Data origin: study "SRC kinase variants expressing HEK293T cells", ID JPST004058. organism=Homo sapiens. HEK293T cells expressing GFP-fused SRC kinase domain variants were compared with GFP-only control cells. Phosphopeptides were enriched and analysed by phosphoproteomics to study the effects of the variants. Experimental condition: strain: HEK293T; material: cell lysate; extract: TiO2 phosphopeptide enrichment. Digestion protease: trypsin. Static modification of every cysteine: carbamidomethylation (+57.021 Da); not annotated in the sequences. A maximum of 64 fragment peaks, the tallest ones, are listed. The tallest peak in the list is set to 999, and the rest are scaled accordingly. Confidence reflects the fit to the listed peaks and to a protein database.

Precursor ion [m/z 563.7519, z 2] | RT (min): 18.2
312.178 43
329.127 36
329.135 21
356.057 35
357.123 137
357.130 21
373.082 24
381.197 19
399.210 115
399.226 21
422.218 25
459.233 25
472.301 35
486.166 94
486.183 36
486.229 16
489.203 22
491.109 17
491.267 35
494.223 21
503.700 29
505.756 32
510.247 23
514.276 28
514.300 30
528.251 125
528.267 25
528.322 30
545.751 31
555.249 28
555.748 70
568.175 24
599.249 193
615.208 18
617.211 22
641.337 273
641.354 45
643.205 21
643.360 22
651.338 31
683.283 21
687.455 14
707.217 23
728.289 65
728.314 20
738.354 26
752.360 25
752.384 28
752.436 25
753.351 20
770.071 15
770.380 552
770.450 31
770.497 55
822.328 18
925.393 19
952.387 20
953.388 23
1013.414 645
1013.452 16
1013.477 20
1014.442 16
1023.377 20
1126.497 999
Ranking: {"LY(+79.97)ELESHR": "99%"}
Modified residues: phosphorylation on Y2 | Theoretical neutral mass: 1125.4856 Da | Error: +3.2 ppm | Bonds covered: 7 of 7 | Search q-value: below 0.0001 | Taxon: Homo sapiens
Peak annotations: y2 = 312.18; a2 = 329.13; b2 = 357.12; internal Y(+79.97)E = 373.08; y3-H2O = 381.20; y3 = 399.21; b3 = 486.17; y4-H2O = 510.25; y4 = 528.25; b4 = 599.25; internal Y(+79.97)ELE = 615.21; y5 = 641.34; b5 = 728.29; y6-H2O = 752.36; y6-NH3 = 753.35; y6 = 770.38; b7 = 952.39; b7 isotope = 953.39; y7 = 1013.41; parent = 1126.50